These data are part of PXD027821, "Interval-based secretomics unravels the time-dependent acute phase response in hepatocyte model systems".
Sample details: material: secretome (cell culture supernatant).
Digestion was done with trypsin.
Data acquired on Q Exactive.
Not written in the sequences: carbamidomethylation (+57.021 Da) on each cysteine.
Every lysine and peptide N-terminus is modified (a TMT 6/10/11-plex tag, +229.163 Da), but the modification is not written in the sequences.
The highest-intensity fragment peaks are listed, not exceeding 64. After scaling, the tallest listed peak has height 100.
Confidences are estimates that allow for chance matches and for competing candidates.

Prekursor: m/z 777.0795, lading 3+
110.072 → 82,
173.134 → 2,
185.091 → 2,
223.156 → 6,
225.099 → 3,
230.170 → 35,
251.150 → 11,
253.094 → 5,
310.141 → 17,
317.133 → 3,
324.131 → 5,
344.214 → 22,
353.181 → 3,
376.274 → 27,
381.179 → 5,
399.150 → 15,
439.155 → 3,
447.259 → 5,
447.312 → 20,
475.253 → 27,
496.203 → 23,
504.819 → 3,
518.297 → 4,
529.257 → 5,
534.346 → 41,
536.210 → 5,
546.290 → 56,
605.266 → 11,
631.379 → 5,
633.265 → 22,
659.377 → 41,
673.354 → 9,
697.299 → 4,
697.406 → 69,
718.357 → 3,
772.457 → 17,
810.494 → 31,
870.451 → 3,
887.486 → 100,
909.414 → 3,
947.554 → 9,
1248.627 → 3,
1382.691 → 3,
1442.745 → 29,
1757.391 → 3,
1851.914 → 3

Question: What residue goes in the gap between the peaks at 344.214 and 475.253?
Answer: Subtraction gives 131.039, which matches the residue mass of methionine (M) (131.040).

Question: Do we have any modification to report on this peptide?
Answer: No, nothing to report.

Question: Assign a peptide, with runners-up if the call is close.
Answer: NMAILDPPDADHLYSAK
Reliability: secure, 99%
Next best: none close

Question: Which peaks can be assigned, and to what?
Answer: 110.07 -> immonium H, 223.16 -> int. HL-CO, 225.10 -> int. DH-CO, 230.17 -> cleaved tag, 251.15 -> int. HL, 253.09 -> int. DH, 310.14 -> int. DPP, 324.13 -> int. ADH, 344.21 -> b1, 376.27 -> y1, 381.18 -> int. PPDA, 399.15 -> int. PDAD, 439.16 -> int. DADH, 447.26 -> a2, 447.31 -> y2, 475.25 -> b2, 496.20 -> int. PPDAD, 518.30 -> a3, 529.26 -> b3-NH3, 534.35 -> y3, 536.21 -> int. PDADH, 546.29 -> b3, 631.38 -> a4, 633.27 -> int. PPDADH, 659.38 -> b4, 673.35 -> y10(2+), 697.41 -> y4, 772.46 -> b5, 810.49 -> y5, 870.45 -> b6-NH3, 887.49 -> b6, 947.55 -> y6, 1248.63 -> y9, 1382.69 -> b11, 1442.75 -> y11

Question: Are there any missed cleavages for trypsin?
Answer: Count: 0.

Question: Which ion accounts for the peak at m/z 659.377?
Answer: The peak at m/z 659.377 is b4: the first 4 residues (NMAI), charge 1+.

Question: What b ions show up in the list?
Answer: b1, b2, b3, b4, b5, b6 and b11.

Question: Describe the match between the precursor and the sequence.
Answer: Theory gives m/z 777.0803; the error is then -1.0 ppm.